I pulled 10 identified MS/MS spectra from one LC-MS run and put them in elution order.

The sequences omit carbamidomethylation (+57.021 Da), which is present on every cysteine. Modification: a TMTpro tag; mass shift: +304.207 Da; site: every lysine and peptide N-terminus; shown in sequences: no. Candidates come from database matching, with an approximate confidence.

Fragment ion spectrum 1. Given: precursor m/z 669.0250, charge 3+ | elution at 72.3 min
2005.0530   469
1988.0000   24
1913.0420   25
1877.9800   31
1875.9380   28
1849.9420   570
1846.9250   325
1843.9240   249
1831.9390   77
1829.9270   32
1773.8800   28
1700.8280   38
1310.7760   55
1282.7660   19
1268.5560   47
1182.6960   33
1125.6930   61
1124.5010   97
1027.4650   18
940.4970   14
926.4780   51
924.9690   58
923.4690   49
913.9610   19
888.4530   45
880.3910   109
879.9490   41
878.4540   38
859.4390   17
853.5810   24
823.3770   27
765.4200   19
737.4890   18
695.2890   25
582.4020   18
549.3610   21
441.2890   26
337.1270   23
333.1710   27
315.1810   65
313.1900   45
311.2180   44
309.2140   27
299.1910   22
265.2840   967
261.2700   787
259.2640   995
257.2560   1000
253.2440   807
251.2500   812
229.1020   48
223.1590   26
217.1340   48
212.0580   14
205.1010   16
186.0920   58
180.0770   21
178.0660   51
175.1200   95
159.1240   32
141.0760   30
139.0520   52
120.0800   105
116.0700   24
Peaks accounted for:
120.0800 → imm. F
175.1200 → y1
441.2890 → b3++
695.2890 → y5
853.5810 → a3
859.4390 → b10++
880.3910 → y7
1124.5010 → y9
1125.6930 → b5
1268.5560 → y11
1310.7760 → b7
1700.8280 → b10-NH3
Leading candidate: KGSPFGQSCCLR (fairly high)
Modified residues: only the fixed ones
Taxon: Cricetulus griseus
Measured neutral mass: 2004.053 Da
Residues whose order the peaks leave open: G2-S3, P4-F5, G6-Q7, S8-C10

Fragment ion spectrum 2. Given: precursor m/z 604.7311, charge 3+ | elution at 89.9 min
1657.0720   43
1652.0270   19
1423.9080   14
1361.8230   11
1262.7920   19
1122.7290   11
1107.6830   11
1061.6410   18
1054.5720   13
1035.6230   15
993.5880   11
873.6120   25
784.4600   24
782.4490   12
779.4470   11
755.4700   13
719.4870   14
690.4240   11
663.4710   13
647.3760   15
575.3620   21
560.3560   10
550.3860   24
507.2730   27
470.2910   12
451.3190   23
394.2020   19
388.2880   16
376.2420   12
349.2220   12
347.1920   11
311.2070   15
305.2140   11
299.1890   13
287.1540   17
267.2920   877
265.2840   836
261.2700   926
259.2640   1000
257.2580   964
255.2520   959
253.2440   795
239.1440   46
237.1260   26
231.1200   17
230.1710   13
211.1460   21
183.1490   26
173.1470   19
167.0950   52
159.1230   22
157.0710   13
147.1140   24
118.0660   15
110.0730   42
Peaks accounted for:
305.2140 → cleaved tag
451.3190 → y1
470.2910 → b3++
507.2730 → b2
550.3860 → y2
575.3620 → b5++
663.4710 → y3
873.6120 → y5
1262.7920 → b6
Leading candidate: SDKPLLVK (fairly high)
Modified residues: only the fixed ones
Taxon: Cricetulus griseus
Measured neutral mass: 1811.171 Da
Residues whose order the peaks leave open: S1-D2, P4-L5

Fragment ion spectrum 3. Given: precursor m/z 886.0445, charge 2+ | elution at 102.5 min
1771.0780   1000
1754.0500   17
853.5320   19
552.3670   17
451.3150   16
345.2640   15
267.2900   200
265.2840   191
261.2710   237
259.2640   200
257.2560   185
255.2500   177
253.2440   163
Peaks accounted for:
451.3150 → y1
552.3670 → y2
853.5320 → y5
1771.0780 → precursor
Leading candidate: GVTGVTVTSITK (fairly high)
Modified residues: only the fixed ones
Measured neutral mass: 1770.074 Da
Residues whose order the peaks leave open: G1-V7, T8-I10

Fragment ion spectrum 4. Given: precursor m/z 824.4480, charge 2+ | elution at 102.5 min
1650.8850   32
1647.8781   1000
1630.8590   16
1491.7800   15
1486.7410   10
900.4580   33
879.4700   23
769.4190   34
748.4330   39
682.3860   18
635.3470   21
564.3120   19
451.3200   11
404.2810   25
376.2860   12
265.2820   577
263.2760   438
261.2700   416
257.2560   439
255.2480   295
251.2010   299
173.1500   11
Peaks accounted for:
376.2860 → a1
404.2810 → b1
451.3200 → y1
564.3120 → b2
635.3470 → b3
682.3860 → y3
748.4330 → b4
769.4190 → y4
879.4700 → b5
900.4580 → y5
1647.8781 → precursor
Leading candidate: VCALMSCAK (fairly high)
Modified residues: only the fixed ones
Taxon: Cricetulus griseus
Measured neutral mass: 1646.881 Da
Residues whose order the peaks leave open: C7-A8

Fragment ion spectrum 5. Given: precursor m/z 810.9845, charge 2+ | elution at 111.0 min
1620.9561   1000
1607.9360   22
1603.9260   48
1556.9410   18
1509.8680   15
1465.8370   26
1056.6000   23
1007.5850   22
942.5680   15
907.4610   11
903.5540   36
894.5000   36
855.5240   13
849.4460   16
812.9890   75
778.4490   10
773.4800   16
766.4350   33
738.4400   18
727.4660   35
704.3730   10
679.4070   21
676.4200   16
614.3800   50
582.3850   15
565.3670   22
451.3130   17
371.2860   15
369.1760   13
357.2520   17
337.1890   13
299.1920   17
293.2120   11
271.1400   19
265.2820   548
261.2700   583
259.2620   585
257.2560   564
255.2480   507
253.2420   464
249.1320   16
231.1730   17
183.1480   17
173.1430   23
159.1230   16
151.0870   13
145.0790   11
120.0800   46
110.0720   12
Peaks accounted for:
120.0800 → imm. F
451.3130 → y1
565.3670 → b2
614.3800 → y2
679.4070 → b3
727.4660 → y3
766.4350 → b4
855.5240 → y4
894.5000 → b5
942.5680 → y5
1007.5850 → b6
1056.6000 → y6
1620.9561 → precursor
Leading candidate: FLNSQIYK (fairly high)
Modified residues: only the fixed ones
Taxon: Cricetulus griseus
Measured neutral mass: 1619.954 Da
Residues whose order the peaks leave open: F1-L2

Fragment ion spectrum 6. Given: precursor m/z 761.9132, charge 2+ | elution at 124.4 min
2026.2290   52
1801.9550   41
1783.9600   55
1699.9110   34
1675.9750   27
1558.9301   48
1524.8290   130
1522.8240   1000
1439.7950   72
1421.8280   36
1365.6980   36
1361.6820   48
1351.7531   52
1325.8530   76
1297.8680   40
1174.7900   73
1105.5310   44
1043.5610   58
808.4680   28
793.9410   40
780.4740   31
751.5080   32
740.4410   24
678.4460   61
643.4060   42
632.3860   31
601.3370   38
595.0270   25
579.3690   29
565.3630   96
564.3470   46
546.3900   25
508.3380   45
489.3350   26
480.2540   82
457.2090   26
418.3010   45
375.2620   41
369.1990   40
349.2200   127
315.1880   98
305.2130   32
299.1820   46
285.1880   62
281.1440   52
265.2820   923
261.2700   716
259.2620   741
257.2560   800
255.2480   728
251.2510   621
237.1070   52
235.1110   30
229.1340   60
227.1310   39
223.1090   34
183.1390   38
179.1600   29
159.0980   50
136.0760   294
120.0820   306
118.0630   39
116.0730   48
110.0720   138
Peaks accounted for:
120.0820 → imm. F
136.0760 → imm. Y
229.1340 → y2-NH3
299.1820 → y3-H2O
305.2130 → cleaved tag
418.3010 → b1
480.2540 → y4
565.3630 → b2
678.4460 → b3
1043.5610 → b6
1105.5310 → y9
Leading candidate: LFLSYDYAAR (fairly high)
Modified residues: only the fixed ones
Taxon: Cricetulus griseus
Measured neutral mass: 1521.812 Da
Residues whose order the peaks leave open: S4-D6, Y7-R10

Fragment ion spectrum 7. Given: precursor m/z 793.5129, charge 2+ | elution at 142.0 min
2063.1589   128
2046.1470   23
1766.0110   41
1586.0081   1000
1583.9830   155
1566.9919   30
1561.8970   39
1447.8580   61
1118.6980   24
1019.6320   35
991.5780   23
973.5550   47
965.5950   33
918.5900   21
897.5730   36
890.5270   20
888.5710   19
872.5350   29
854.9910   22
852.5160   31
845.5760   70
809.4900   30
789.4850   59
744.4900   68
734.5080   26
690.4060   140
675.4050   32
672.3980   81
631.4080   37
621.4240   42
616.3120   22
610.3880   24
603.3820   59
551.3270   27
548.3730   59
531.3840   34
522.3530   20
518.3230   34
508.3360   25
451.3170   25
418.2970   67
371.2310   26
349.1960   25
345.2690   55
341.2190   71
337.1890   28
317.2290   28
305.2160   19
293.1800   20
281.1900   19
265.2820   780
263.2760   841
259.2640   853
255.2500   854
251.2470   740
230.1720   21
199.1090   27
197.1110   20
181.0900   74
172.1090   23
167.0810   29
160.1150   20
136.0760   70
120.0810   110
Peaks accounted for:
136.0760 → imm. Y
305.2160 → cleaved tag
418.2970 → b1
451.3170 → y1
508.3360 → y2
531.3840 → b2
621.4240 → y3
734.5080 → y4
852.5160 → b5
897.5730 → y5
965.5950 → b6
1586.0081 → precursor
Leading candidate: LLGTYILGK (fairly high)
Modified residues: only the fixed ones
Measured neutral mass: 1585.011 Da
Residues whose order the peaks leave open: G3-T4

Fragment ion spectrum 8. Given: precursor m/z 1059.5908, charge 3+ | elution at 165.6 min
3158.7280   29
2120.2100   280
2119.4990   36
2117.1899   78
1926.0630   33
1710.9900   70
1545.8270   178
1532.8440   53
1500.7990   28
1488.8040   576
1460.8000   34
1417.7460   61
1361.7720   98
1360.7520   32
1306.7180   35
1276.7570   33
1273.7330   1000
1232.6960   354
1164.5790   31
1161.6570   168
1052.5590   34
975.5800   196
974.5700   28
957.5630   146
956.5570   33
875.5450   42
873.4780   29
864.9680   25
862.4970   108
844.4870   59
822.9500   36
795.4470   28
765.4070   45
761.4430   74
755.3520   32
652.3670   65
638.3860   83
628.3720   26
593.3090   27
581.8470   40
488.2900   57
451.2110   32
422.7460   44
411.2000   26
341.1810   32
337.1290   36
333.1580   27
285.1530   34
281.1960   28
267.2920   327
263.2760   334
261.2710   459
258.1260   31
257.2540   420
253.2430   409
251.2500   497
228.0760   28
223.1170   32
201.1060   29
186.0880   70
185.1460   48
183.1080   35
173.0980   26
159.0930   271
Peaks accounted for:
159.0930 → imm. W
186.0880 → internal-GQ
628.3720 → y8-H2O++
761.4430 → b5
844.4870 → b6-H2O
862.4970 → b6
957.5630 → b7-H2O
975.5800 → b7
1161.6570 → b8
1232.6960 → b9
1273.7330 → y8
1488.8040 → b12
1532.8440 → y11
1545.8270 → b13
Leading candidate: AGQTVTIWAANAGVTASPPTDLIWK (fairly high)
Modified residues: only the fixed ones
Measured neutral mass: 3175.751 Da
Residues whose order the peaks leave open: A1-V5, A10-A12, T15-S17, P18-K25

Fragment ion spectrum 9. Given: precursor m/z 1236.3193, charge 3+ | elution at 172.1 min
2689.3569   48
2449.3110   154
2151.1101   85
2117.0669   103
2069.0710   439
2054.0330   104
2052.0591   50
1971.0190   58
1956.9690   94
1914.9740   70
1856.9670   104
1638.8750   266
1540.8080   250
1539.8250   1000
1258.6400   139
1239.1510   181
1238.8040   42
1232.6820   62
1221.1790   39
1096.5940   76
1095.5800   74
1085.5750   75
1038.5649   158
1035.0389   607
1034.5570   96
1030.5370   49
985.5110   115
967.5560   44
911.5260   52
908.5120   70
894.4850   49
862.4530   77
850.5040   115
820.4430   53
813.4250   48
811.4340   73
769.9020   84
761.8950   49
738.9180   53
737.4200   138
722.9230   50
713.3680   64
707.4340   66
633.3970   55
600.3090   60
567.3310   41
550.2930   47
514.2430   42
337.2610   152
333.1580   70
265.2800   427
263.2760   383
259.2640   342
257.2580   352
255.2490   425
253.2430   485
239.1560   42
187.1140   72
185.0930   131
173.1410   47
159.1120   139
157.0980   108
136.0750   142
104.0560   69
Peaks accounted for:
136.0750 → imm. Y
707.4340 → y3
713.3680 → y9-NH3++
737.4200 → b4
761.8950 → y10-NH3++
811.4340 → y11-NH3++
850.5040 → b5
967.5560 → y5
1038.5649 → b7
1095.5800 → b8
1258.6400 → b9
1539.8250 → y10
1638.8750 → y11
2052.0591 → b17-NH3
2069.0710 → b17
2151.1101 → b18-NH3
2449.3110 → y19
Leading candidate: FDGILGMGYPSISVNNVVPVFDNLM[Oxidation]QQK (fairly high)
Modified residues: oxidation on M25
Taxon: Cricetulus griseus
Measured neutral mass: 3705.936 Da
Residues whose order the peaks leave open: F1-I4, G6-M7, P10-V17, P19-N23, L24-M25, Q26-K28

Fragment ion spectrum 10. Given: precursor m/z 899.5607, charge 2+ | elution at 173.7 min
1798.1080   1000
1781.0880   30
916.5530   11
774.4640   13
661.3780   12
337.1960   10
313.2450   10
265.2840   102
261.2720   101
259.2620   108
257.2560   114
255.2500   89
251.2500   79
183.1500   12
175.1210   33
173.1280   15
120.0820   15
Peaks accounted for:
175.1210 → y1
661.3780 → b3
774.4640 → b4
916.5530 → b6
1798.1080 → precursor
Leading candidate: NEILAAILAPLTVR (fairly high)
Modified residues: only the fixed ones
Measured neutral mass: 1797.107 Da
Residues whose order the peaks leave open: N1-I3, I7-V13

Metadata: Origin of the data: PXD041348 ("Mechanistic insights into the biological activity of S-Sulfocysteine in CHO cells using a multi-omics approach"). The sample derives from Cricetulus griseus. The sample: run type: fraction series; strain: CHO-K1 GS; material: cells; extract: tryptic peptides, high pH reversed-phase fraction; fraction: fraction 4. For digestion, trypsin was used. Acquisition instrument: timsTOF Pro.